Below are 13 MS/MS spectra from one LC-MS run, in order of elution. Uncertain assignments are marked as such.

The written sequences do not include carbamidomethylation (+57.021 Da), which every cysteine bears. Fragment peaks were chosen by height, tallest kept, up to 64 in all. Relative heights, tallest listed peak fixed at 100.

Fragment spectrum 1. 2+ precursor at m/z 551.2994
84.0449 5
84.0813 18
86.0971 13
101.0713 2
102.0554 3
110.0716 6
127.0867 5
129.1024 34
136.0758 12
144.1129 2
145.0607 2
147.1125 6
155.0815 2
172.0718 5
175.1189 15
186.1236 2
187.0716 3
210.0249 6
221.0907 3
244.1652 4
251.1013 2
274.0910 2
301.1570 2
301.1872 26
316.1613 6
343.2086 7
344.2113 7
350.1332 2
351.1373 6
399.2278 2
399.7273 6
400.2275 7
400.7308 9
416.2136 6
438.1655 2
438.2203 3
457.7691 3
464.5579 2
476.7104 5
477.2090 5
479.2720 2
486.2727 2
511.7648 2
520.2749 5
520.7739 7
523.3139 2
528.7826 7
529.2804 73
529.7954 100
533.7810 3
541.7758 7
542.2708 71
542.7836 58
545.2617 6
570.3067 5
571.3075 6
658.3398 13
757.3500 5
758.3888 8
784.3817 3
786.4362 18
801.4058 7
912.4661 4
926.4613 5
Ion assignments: 147.1125 (y1 +K), 244.1652 (y2 +P), 301.1872 (y3 +G), 416.2136 (y4 +D), 545.2617 (y5 +E), 658.3398 (y6 +L), 786.4362 (y7 +K), 479.2720 (y8 2+ +K[Carbamyl]), 145.0607 (b2 +SG), 316.1613 (b3 +K[Carbamyl]), 801.4058 (b7), 129.1024 (y1-H2O), 784.3817 (b7-NH3), 542.7836 (precursor-NH3 2+), 84.0449 (immonium E-H2O), 84.0813 (immonium K-NH3), 86.0971 (immonium L/I), 102.0554 (immonium E)
Proposed peptides:
* SGK[Carbamyl]KLEDGPK [favoured]
* [Carbamyl]-SGKKLEDGPK [outside chance]

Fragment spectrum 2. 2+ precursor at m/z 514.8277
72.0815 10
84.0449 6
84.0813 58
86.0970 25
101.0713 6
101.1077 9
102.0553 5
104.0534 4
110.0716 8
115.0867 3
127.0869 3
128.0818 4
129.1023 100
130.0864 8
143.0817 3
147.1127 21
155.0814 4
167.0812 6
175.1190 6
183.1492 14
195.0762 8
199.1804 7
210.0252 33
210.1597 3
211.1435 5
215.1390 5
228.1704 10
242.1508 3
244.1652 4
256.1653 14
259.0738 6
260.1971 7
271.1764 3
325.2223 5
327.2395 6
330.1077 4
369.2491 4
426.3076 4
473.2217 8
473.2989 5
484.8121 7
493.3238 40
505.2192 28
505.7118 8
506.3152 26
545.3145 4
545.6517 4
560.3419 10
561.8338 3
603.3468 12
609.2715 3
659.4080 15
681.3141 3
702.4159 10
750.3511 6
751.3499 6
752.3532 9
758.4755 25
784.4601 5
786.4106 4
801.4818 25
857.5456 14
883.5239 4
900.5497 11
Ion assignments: 147.1127 (y1 +K), 603.3468 (y5), 702.4159 (y6 +V), 801.4818 (y7 +V), 900.5497 (y8 +V), 228.1704 (b2 +KV), 327.2395 (b3 +V), 426.3076 (b4 +V), 129.1023 (y1-H2O), 130.0864 (y1-NH3), 784.4601 (y7-NH3), 883.5239 (y8-NH3), 210.1597 (b2-H2O), 211.1435 (b2-NH3), 101.1077 (a1), 506.3152 (precursor-NH3 2+), 72.0815 (immonium V), 84.0813 (immonium K-NH3)
Proposed peptides:
* KVVVSPTK[Carbamyl]K [favoured]

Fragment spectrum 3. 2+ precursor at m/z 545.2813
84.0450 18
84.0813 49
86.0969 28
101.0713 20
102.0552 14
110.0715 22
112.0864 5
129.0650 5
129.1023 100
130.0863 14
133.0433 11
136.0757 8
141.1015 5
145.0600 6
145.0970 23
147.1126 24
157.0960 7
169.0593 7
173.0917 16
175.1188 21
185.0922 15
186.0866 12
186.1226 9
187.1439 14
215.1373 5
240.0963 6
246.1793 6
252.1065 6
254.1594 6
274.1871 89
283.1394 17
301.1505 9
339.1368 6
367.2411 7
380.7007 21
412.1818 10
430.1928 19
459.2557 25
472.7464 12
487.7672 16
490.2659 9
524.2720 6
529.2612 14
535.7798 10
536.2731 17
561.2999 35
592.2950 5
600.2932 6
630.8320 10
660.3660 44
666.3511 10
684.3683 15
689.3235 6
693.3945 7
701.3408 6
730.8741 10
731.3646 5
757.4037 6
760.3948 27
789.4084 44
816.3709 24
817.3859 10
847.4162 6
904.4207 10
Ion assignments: 175.1188 (y1 +R), 274.1871 (y2 +V), 490.2659 (y4 +TD), 561.2999 (y5 +A), 660.3660 (y6 +V), 789.4084 (y7 +E), 459.2557 (y8 2+ +K), 487.7672 (y9 2+ +G), 301.1505 (b3 +N[Deamidated]GK), 430.1928 (b4 +E), 529.2612 (b5 +V), 600.2932 (b6 +A), 701.3408 (b7 +T), 816.3709 (b8 +D), 283.1394 (b3-H2O), 412.1818 (b4-H2O), 145.0600 (a2), 536.2731 (precursor-H2O 2+), 84.0450 (immonium E-H2O), 84.0813 (immonium K-NH3), 102.0552 (immonium E), 112.0864 (immonium R-NH3)
Proposed peptides:
* N[Deamidated]GKEVATDVR [secure]
Mods: deamidation on N1 | Error: +1.7 ppm

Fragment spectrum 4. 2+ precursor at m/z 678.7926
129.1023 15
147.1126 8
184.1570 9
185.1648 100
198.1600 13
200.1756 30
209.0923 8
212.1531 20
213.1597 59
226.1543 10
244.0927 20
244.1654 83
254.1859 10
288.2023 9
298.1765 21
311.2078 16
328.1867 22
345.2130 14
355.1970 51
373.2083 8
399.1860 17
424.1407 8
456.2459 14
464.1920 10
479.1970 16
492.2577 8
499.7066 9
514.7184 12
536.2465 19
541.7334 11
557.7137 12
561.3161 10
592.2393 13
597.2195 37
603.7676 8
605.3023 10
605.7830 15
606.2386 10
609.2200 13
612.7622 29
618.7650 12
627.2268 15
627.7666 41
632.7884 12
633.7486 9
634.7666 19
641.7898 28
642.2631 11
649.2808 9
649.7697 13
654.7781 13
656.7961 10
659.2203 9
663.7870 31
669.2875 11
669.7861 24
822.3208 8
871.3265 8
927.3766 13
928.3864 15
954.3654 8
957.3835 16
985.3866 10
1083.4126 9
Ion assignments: nothing assigned
Proposed peptides: not identified

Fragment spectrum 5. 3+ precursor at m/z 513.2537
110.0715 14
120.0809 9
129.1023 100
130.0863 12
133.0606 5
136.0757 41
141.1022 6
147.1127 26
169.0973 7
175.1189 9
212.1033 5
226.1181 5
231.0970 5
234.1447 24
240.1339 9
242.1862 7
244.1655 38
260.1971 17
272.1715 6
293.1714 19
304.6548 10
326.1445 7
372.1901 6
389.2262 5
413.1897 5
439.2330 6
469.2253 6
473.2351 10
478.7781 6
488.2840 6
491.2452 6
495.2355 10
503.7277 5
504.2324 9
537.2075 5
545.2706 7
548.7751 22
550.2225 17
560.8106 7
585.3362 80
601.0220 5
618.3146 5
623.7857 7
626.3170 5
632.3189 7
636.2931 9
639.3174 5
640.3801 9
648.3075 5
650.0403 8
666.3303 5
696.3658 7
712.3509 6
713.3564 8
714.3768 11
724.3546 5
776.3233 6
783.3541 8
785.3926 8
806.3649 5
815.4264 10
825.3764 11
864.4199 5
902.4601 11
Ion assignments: 147.1127 (y1 +K), 260.1971 (y2 +L), 488.2840 (y4 +NN), 585.3362 (y5 +P), 293.1714 (y5 2+), 714.3768 (y6 +E), 815.4264 (y7 +T), 902.4601 (y8 +S), 648.3075 (y11 2+ +Q[Deamidated]TY), 712.3509 (y12 2+ +K), 372.1901 (b3 +NKQ[Deamidated]), 473.2351 (b4 +T), 636.2931 (b5 +Y), 129.1023 (y1-H2O), 130.0863 (y1-NH3), 242.1862 (y2-H2O), 696.3658 (y6-H2O), 226.1181 (b2-NH3), 806.3649 (b7-H2O), 326.1445 (internal PNN), 439.2330 (internal PNNL), 136.0757 (immonium Y)
Proposed peptides:
* NKQ[Deamidated]TYSTEPNNLK [uncertain]
* N[Deamidated]KQTYSTEPNNLK [uncertain]

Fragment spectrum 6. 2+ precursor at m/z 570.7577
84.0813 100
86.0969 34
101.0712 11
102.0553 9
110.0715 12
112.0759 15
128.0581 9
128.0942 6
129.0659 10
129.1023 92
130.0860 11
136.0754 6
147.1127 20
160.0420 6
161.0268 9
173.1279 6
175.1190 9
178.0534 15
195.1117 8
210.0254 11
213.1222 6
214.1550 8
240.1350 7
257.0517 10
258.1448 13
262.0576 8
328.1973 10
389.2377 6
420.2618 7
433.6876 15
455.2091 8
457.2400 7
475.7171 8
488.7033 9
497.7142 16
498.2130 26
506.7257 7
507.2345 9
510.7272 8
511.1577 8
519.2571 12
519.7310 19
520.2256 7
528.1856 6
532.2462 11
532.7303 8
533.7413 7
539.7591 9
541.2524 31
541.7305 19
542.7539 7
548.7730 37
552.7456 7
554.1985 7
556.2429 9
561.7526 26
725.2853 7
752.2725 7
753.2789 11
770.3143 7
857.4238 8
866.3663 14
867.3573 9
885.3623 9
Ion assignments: 147.1127 (y1 +K), 389.2377 (y3 +LE), 506.7257 (y8 2+), 129.0659 (b2 +GA), 328.1973 (b4 +KA), 457.2400 (b5 +E), 752.2725 (b7 +E[Cation:Fe]I), 497.7142 (b9 2+ +LE), 129.1023 (y1-H2O), 130.0860 (y1-NH3), 258.1448 (y2-H2O), 498.2130 (y8-NH3 2+), 533.7413 (y9-NH3 2+), 240.1350 (b3-NH3), 488.7033 (b9-H2O 2+), 101.0712 (a2), 561.7526 (precursor-H2O 2+), 84.0813 (immonium K-NH3), 86.0969 (immonium L/I), 102.0553 (immonium E)
Proposed peptides:
* GAKAEEILEK + an iron(III) ion in place of three protons (+52.911 Da) (site open) [probable]

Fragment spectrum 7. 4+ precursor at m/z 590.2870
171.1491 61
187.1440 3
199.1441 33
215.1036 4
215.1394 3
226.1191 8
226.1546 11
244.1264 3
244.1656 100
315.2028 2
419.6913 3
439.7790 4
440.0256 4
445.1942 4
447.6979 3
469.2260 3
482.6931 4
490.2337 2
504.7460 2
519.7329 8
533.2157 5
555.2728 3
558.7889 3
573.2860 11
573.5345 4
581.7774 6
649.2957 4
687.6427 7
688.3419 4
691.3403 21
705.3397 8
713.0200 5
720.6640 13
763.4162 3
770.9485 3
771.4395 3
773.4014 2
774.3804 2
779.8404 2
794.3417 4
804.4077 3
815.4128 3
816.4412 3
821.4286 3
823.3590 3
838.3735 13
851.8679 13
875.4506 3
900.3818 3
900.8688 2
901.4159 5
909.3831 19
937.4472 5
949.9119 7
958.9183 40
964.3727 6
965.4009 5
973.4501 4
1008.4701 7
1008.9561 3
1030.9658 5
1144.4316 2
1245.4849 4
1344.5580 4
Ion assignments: 244.1656 (y2 +PK), 688.3419 (y6), 816.4412 (y7 +K), 901.4159 (y16 2+), 973.4501 (y18 2+ +GS), 649.2957 (y18 3+), 1030.9658 (y19 2+ +D), 687.6427 (y19 3+), 720.6640 (y20 3+ +V), 199.1441 (b2 +VV), 226.1546 (y2-H2O), 171.1491 (a2), 187.1440 (internal TL-CO), 215.1036 (internal VD), 215.1394 (internal TL), 244.1264 (internal KN[Deamidated]), 445.1942 (internal N[Deamidated]TLD)
Proposed peptides:
* VVVDGSGQCHSTDTVKN[Deamidated]TLDPK [favoured]

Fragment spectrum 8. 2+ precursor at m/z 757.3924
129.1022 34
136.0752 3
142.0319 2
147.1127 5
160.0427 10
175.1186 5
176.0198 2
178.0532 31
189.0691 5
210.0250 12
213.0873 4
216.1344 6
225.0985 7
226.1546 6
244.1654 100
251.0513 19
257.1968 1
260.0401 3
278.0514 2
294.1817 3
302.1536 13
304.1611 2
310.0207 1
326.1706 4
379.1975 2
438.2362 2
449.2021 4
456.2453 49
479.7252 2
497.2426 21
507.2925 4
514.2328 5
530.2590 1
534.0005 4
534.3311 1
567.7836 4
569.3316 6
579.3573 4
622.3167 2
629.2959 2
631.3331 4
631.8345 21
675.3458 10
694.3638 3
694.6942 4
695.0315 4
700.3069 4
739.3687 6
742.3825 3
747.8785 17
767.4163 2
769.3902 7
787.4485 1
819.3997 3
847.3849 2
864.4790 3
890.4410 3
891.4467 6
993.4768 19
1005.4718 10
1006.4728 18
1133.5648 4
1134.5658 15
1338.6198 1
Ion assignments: 175.1186 (y1 +R), 304.1611 (y2 +E), 819.3997 (y6), 890.4410 (y7 +A), 1005.4718 (y8 +D), 1133.5648 (y9 +K), 631.3331 (y10 2+ +K), 379.1975 (b3 +YSK), 507.2925 (b4 +K), 622.3167 (b5 +D), 675.3458 (b6-H2O), 136.0752 (immonium Y), 631.8345 (y10 2+ 13C), 891.4467 (y7 13C), 1006.4728 (y8 13C), 1134.5658 (y9 13C)
Proposed peptides:
* YSKKDACELIER at M+2 [probable]
Mods: only the fixed ones

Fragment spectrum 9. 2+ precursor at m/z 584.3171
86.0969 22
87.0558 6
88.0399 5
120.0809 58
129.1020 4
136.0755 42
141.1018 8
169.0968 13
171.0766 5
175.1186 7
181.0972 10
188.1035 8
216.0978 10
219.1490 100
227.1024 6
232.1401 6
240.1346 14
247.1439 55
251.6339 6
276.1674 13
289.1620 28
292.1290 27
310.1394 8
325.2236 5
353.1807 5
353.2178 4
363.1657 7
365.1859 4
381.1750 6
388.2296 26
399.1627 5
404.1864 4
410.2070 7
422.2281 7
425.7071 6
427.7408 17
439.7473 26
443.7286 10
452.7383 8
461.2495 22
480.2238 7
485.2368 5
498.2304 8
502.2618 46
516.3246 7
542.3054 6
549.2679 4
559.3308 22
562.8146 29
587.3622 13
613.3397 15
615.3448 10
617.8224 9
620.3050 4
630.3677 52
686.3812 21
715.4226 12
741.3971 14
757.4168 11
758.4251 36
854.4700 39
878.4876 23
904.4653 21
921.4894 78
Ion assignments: 175.1186 (y1 +R), 232.1401 (y2 +G), 289.1620 (y3 +G), 388.2296 (y4 +V), 559.3308 (y5 +K[Carbamyl]), 630.3677 (y6 +A), 758.4251 (y7 +Q), 921.4894 (y8 +Y), 461.2495 (y8 2+), 247.1439 (b2 +FV), 410.2070 (b3 +Y), 542.3054 (y5-NH3), 613.3397 (y6-NH3), 741.3971 (y7-NH3), 904.4653 (y8-NH3), 452.7383 (y8-NH3 2+), 219.1490 (a2), 292.1290 (internal YQ), 363.1657 (internal YQA), 120.0809 (immonium F), 136.0755 (immonium Y)
Proposed peptides:
* FVYQAK[Carbamyl]VGGR [probable]
Mods: carbamylation on K6 | Error: +0.0 ppm

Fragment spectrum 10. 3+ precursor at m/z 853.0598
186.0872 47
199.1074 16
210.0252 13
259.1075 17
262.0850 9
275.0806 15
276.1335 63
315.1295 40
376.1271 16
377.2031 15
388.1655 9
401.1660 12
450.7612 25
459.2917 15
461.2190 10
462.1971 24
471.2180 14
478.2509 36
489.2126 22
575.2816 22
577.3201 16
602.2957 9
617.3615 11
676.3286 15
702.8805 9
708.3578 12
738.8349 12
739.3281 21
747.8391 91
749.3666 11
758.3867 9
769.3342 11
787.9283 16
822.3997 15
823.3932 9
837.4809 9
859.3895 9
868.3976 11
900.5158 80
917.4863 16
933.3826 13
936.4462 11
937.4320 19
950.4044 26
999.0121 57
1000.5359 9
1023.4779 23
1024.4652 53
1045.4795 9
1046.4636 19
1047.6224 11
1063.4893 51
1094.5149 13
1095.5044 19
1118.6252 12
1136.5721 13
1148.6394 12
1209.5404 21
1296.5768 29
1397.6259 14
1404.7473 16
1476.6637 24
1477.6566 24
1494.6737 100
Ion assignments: 377.2031 (y3 +TEK), 478.2509 (y4 +T), 577.3201 (y5 +V), 708.3578 (y6 +M), 822.3997 (y7 +N), 937.4320 (y8 +N[Deamidated]), 1024.4652 (y9 +S), 1095.5044 (y10 +A), 1209.5404 (y11 +N), 1296.5768 (y12 +S), 1397.6259 (y13 +T), 1494.6737 (y14 +P), 747.8391 (y14 2+), 186.0872 (b2 +NA), 315.1295 (b3 +E), 462.1971 (b4 +F), 575.2816 (b5 +L), 676.3286 (b6 +T), 950.4044 (b8 +CN), 1063.4893 (b9 +I), 461.2190 (y4-NH3), 1476.6637 (y14-H2O), 1477.6566 (y14-NH3), 738.8349 (y14-H2O 2+), 739.3281 (y14-NH3 2+), 933.3826 (b8-NH3), 1045.4795 (b9-H2O), 1046.4636 (b9-NH3), 199.1074 (internal PT), 262.0850 (internal TC), 275.0806 (internal CN), 376.1271 (internal TCN), 388.1655 (internal CNI), 471.2180 (internal PTSNA), 489.2126 (internal LTCN)
Proposed peptides:
* NAEFLTCNIPTSNASN[Deamidated]NMVTTEK [uncertain]
* NAEFLTCNIPTSN[Deamidated]ASNNMVTTEK [outside chance]
* NAEFLTCNIPTSNASNN[Deamidated]MVTTEK [outside chance]

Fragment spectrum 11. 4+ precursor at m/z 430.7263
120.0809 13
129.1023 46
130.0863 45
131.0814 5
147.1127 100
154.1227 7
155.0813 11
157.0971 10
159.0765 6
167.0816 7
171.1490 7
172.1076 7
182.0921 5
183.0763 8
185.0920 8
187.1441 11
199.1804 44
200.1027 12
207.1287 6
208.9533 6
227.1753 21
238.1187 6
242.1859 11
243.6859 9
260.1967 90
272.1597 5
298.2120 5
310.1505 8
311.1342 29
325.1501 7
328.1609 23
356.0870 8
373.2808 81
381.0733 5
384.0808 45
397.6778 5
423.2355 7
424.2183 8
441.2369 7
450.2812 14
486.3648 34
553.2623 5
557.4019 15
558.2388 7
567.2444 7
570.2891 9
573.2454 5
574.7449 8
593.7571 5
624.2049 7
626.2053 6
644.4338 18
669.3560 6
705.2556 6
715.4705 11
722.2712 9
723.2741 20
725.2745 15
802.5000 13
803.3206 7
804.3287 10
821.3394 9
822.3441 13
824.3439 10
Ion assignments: 147.1127 (y1 +K), 260.1967 (y2 +I), 373.2808 (y3 +I), 187.1441 (y3 2+), 486.3648 (y4 +L), 243.6859 (y4 2+), 557.4019 (y5 +A), 644.4338 (y6 +S), 715.4705 (y7 +A), 802.5000 (y8 +S), 450.2812 (y9 2+ +P), 200.1027 (b2 +QA), 328.1609 (b3 +Q), 722.2712 (b6 +IE[Cation:Fe]V), 821.3394 (b7 +V), 129.1023 (y1-H2O), 130.0863 (y1-NH3), 242.1859 (y2-H2O), 182.0921 (b2-H2O), 183.0763 (b2-NH3), 310.1505 (b3-H2O), 311.1342 (b3-NH3), 423.2355 (b4-H2O), 424.2183 (b4-NH3), 803.3206 (b7-H2O), 172.1076 (a2), 131.0814 (internal SA-CO), 157.0971 (internal PS-CO), 159.0765 (internal SA), 167.0816 (internal PS-H2O), 185.0920 (internal PS), 199.1804 (internal LI-CO), 227.1753 (internal LI), 272.1597 (internal SAL), 298.2120 (internal ALI)
Proposed peptides:
* QAQIEVVPSASALIIK with an iron(III) ion in place of three protons (+52.911 Da) (unlocalised) [probable]

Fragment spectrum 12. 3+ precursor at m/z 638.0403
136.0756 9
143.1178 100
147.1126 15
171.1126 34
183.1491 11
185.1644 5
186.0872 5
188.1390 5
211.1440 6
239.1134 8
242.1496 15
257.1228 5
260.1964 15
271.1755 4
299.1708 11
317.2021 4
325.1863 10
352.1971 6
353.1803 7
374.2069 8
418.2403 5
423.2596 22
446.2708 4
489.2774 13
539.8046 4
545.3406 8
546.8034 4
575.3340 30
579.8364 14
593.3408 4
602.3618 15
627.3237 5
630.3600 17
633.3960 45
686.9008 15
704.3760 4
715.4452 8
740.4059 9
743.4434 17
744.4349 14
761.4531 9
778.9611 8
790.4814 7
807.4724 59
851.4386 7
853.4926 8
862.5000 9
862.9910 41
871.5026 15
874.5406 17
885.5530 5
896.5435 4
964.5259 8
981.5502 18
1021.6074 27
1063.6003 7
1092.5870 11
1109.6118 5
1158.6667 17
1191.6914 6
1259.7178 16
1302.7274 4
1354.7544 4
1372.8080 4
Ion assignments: 147.1126 (y1 +K), 260.1964 (y2 +L), 423.2596 (y3 +Y), 633.3960 (y5 +PI), 317.2021 (y5 2+), 761.4531 (y6 +Q), 874.5406 (y7 +L), 1021.6074 (y8 +F), 1158.6667 (y9 +H), 579.8364 (y9 2+), 1259.7178 (y10 +T), 630.3600 (y10 2+), 1372.8080 (y11 +L), 686.9008 (y11 2+), 743.4434 (y12 2+ +L), 778.9611 (y13 2+ +A), 807.4724 (y14 2+ +G), 871.5026 (y15 2+ +Q), 171.1126 (b2 +GL), 299.1708 (b3 +Q), 744.4349 (y6-NH3), 862.5000 (y15-H2O 2+), 862.9910 (y15-NH3 2+), 143.1178 (a2), 271.1755 (a3), 183.1491 (internal PI-CO), 186.0872 (internal QG), 211.1440 (internal PI), 239.1134 (internal TH), 242.1496 (internal LQ), 257.1228 (internal QGA), 352.1971 (internal LTH), 374.2069 (internal PIY), 136.0756 (immonium Y)
Proposed peptides:
* GLQGALLTHFLQPIYLK [secure]
Mods: none | Error: +0.5 ppm

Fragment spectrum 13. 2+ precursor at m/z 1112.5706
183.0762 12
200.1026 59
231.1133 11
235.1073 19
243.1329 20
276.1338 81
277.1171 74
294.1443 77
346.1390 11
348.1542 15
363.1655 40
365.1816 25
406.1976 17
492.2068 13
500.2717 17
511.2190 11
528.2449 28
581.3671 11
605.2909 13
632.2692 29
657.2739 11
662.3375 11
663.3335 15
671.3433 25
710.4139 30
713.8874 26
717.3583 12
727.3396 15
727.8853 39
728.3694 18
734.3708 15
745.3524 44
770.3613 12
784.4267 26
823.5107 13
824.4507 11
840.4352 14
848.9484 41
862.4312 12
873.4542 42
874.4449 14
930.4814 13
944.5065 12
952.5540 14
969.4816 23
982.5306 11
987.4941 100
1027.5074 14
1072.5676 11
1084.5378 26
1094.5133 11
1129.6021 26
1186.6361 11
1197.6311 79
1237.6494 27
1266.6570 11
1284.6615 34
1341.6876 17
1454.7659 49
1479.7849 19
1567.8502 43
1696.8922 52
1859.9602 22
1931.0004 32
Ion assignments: 294.1443 (y2 +QF), 365.1816 (y3 +A), 528.2449 (y4 +Y), 770.3613 (y6 +LE), 1027.5074 (y9 +SGL), 1237.6494 (y11 +PI), 1479.7849 (y13 +KN), 632.2692 (b5), 745.3524 (b6 +L), 873.4542 (b7 +K), 987.4941 (b8 +N), 1084.5378 (b9 +P), 1197.6311 (b10 +I), 1284.6615 (b11 +S), 1341.6876 (b12 +G), 671.3433 (b12 2+), 1454.7659 (b13 +L), 727.8853 (b13 2+), 1567.8502 (b14 +L), 784.4267 (b14 2+), 1696.8922 (b15 +E), 848.9484 (b15 2+), 1859.9602 (b16 +Y), 930.4814 (b16 2+), 1931.0004 (b17 +A), 276.1338 (y2-H2O), 277.1171 (y2-NH3), 348.1542 (y3-NH3), 511.2190 (y4-NH3), 727.3396 (b6-H2O), 969.4816 (b8-H2O), 1266.6570 (b11-H2O), 662.3375 (b12-H2O 2+), 840.4352 (b15-NH3 2+), 717.3583 (a6), 200.1026 (internal AQ), 235.1073 (internal YA), 243.1329 (internal LE), 363.1655 (internal YAQ), 406.1976 (internal LEY), 492.2068 (internal EYAQ), 581.3671 (internal PISGLL)
Proposed peptides:
* LTECQLKNPISGLLEYAQF [secure]
Mods: only the fixed ones | Error: +0.9 ppm

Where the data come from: This one is from Homo sapiens. Transduced HEK-293T cells lysed in 1% NP-40; anti-FLAG or anti-MYC immunoprecipitation, urea wash and 8 M urea elution; LC-MS/MS on Q Exactive, searched as human isoforms database. Peptides were generated by digestion with trypsin. The instrument in this experiment was Q Exactive; ions were fragmented by HCD.